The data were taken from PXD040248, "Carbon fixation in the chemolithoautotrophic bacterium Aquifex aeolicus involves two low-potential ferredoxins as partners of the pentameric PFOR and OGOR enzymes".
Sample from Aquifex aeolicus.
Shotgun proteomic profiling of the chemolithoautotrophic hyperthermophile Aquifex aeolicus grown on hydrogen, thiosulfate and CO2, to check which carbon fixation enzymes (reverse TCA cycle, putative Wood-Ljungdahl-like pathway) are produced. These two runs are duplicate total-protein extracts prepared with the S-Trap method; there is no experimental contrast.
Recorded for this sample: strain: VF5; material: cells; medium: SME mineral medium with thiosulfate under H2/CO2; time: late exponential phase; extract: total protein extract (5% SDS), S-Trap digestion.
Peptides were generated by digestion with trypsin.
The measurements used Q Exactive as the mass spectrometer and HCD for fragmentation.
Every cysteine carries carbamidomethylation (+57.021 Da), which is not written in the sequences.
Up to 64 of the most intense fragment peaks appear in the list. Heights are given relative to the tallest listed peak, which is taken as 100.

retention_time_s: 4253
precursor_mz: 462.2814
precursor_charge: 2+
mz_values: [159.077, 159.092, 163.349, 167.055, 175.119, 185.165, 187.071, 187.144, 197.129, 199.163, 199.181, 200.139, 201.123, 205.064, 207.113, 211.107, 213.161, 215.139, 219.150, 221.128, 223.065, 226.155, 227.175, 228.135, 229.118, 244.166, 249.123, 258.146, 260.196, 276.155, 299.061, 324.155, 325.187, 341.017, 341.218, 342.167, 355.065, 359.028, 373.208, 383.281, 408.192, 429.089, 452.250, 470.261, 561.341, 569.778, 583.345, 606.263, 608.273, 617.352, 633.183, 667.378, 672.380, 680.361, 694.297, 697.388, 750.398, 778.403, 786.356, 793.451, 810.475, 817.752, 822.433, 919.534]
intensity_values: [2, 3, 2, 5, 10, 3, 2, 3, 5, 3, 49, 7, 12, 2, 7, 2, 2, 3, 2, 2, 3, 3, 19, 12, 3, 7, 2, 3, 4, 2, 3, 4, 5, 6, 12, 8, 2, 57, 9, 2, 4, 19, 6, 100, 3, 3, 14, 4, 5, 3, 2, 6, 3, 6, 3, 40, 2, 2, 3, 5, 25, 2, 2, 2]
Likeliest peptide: ILNLPPEK (about even); ILNIPPEK (about even)
These differ only by I and L, which have the same mass.
Measured neutral mass: 922.548 Da
Fragment assignments, taking the likeliest candidate: 199.181 [a2]; 200.139 [internal LN-28]; 227.175 [b2]; 228.135 [internal LN]; 258.146 [y2-18]; 276.155 [y2]; 324.155 [internal PPE]; 325.187 [internal NLP]; 341.218 [b3]; 373.208 [y3]; 452.250 [y4-18]; 470.261 [y4]; 583.345 [y5]; 680.361 [y6-17]; 697.388 [y6]; 793.451 [y7-17]; 810.475 [y7]